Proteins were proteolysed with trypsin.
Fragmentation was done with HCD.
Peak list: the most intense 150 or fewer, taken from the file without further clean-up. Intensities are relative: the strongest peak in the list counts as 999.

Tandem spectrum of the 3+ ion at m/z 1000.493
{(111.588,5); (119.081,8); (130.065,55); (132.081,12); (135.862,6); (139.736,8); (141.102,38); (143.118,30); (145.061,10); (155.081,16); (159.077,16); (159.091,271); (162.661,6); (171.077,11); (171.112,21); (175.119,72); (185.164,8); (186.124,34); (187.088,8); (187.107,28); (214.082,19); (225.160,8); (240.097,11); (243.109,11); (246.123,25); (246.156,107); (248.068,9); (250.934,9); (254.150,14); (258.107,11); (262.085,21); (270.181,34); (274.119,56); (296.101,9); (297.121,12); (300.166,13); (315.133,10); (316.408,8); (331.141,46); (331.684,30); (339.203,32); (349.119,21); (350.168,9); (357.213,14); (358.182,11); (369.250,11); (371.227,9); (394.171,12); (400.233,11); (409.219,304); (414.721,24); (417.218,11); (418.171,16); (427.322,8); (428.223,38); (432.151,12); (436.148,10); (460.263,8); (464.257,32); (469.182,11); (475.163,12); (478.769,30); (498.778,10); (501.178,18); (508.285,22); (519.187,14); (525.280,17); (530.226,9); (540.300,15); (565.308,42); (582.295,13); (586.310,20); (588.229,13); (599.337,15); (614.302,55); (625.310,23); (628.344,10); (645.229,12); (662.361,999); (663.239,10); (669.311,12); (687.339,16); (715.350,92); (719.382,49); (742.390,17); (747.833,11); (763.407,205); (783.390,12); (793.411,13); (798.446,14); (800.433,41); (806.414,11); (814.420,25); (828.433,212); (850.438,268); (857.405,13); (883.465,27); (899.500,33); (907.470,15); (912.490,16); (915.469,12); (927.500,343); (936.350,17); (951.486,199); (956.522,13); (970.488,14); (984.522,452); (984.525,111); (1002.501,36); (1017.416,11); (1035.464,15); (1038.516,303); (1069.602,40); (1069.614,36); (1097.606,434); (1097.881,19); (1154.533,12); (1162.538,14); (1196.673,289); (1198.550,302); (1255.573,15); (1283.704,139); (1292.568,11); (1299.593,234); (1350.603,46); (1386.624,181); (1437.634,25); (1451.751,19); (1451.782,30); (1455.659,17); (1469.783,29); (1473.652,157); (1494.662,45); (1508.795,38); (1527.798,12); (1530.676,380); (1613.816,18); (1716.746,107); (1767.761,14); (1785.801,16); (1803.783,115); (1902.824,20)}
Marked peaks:
662.361,y6
1097.606,b10
1530.676,y15
927.500,b8
409.219,y3
1038.516,y10
1198.550,y11
1196.673,b11
159.091,W immonium
850.438,y8
1299.593,y12
828.433,b7
763.407,y7
951.486,y9
1386.624,y13
1473.652,y14
1283.704,b12
1803.783,y17
984.525,b9
246.156,y2
1716.746,y16
715.350,b6
175.119,y1
274.119,internal SW
614.302,b5
331.141,internal SWG
565.308,y5
800.433,a7
1508.795,b14-H2O
428.223,b4
1069.614,a10
270.181,internal LVG
899.500,a8
464.257,b8 2+
143.118,internal GI-CO
1451.782,b13-H2O
331.684,y6 2+
1469.783,b13
187.107,internal VS
246.123,internal SW-CO
414.721,b7 2+
508.285,y4
171.112,internal GI
262.085,internal TC[+57.0215]
349.119,internal STC[+57.0215]
586.310,a5
1455.659,y14-H2O
418.171,internal SWGS
155.081,internal PG
540.300,b10-H2O 2+
254.150,internal PGV
357.213,internal GIVS
956.522,a9
300.166,b2
358.182,b6 2+
243.109,internal NGA
369.250,internal VGIV
145.061,internal GS
436.148,internal SSTC[+57.0215]
371.227,internal TLVG
248.068,internal C[+57.0215]S
Top hit: K[+57.0215]NGAWTLVGIVSWGSSTC[+57.0215]STSTPGVYAR
How sure: low
Lower-ranked matches: [+57.0215]-KNGAWTLVGIVSWGSSTC[+57.0215]STSTPGVYAR [low]
Observed mass: 2998.457 Da